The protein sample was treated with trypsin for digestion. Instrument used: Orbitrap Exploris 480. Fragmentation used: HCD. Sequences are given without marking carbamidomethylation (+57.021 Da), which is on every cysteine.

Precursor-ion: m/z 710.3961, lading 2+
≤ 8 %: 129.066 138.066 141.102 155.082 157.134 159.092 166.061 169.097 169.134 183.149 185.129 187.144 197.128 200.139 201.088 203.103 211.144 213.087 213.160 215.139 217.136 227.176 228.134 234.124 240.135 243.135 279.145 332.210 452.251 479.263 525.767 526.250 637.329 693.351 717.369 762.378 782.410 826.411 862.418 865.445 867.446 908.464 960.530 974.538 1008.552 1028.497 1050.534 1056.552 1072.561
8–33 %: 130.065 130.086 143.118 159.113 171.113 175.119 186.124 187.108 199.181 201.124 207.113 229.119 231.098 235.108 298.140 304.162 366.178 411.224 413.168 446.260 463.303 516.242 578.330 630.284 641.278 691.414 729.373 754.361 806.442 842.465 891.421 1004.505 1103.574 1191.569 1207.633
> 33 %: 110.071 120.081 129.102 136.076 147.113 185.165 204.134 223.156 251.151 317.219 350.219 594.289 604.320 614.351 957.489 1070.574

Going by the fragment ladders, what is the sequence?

From precursor m/z 710.3961 and charge 2+, the neutral mass comes to 1418.778 Da.

y series (read from the C-terminus; start 19.018, water plus a proton):
y1 147.113: +128.095 = K
y2 204.134: +57.021 = G
y3 317.219: +113.085 = L/I
y4 446.260: +129.041 = E
y6 614.351: +168.091 = a gap, perhaps A + P
y7 729.373: +115.022 = D
y8 842.465: +113.092 = L/I
y9 957.489: +115.024 = D
y10 1070.574: +113.085 = L/I
y11 1207.633: +137.059 = H
The gap from the last y ion to the whole peptide (MH+) is 212.15, which corresponds to a gap, perhaps L/I + V

In the b series, reading runs from the N-terminus and begins at a proton (1.007):
b2 213.160: +212.153 = a gap, perhaps L/I + V
b3 350.219: +137.059 = H
b4 463.303: +113.084 = L/I
b5 578.330: +115.027 = D
b6 691.414: +113.084 = L/I
b7 806.442: +115.028 = D
b9 974.538: +168.096 = a gap, perhaps A + P
b10 1103.574: +129.036 = E
Taking water and the last b ion from MH+ leaves 298.20 = a gap, left open

That gives <212.153>HLDLD<168.096>ELGK; these steps do not settle the rest. Any L could be I.

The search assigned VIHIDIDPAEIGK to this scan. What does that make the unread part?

The gap of 212.153 is VI, calculated 212.152.
The gap of 168.096 is PA, calculated 168.090.
Calculated mass 1418.777 Da; observed 1418.778 Da.

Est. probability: 99%
Peak identities: imm(H) = 110.071; b3 = 350.219; y6 = 614.351; y11(2+) = 604.320; y1-H2O = 129.102; y2 = 204.134; y9 = 957.489; y10 = 1070.574; a2 = 185.165; y3 = 317.219; internal IH = 251.151; y1 = 147.113; internal IH-CO = 223.156; b7 = 806.442; internal PAE = 298.140; b5 = 578.330; internal ID-CO = 201.124; b10 = 1103.574; y1-NH3 = 130.086; y7 = 729.373; y2-NH3 = 187.108; internal HID = 366.178; b4 = 463.303; internal PAEI = 411.224; internal IG-CO = 143.118; b6 = 691.414; y2-H2O = 186.124; y8 = 842.465; internal ID = 229.119; internal IG = 171.113; y11 = 1207.633; y4 = 446.260; internal DPAE = 413.168; internal EI-CO = 215.139; b2 = 213.160; b9 = 974.538; internal PA = 169.097; internal IHID = 479.263; internal EI = 243.135; b8(2+) = 452.251; internal PA-CO = 141.102; b3-H2O = 332.210; internal AE = 201.088; internal DP = 213.087